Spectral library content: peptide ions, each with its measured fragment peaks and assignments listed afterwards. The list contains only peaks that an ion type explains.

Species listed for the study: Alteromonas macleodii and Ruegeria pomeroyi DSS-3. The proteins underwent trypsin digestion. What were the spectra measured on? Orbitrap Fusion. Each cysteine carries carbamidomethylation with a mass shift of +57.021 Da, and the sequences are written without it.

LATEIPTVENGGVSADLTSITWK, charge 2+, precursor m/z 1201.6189
157.133	3	a2
159.091	5	imm. W
173.092	3	int. AT
181.096	9	int. PT-H2O
185.128	17	b2
199.108	7	int. PT
201.123	3	int. TV
203.103	3	int. TE-CO
213.086	10	int. TE-H2O
231.097	26	int. TE
243.133	8	int. EI
268.165	18	b3-H2O
280.164	9	int. PTV-H2O
284.125	14	int. ATE-H2O
286.175	19	b3
298.175	9	int. PTV
302.133	16	int. ATE
326.170	4	int. TEI-H2O
333.191	13	y2
344.180	16	int. TEI
387.223	12	a4
397.208	52	b4-H2O
415.218	68	b4
427.214	13	int. PTVE
434.240	27	y3
500.309	25	a5
510.293	16	b5-H2O
528.303	14	b5
541.257	6	int. PTVEN
547.322	8	y4
634.354	11	y5
735.401	14	y6
848.486	13	y7
937.971	12	y18 2+
938.477	22	y18 2+ M+1
963.510	8	y8
1121.577	32	y10
1277.661	8	y12
1334.695	17	y13
1431.708	7	y14-NH3
1448.736	10	y14
1560.752	6	y15-NH3
1577.763	16	y15
1578.763	25	y15 M+1
1676.828	5	y16
1856.912	3	y18-H2O
1857.926	12	y18-NH3
1874.948	63	y18
1875.942	100	y18 M+1
Conf.: 99%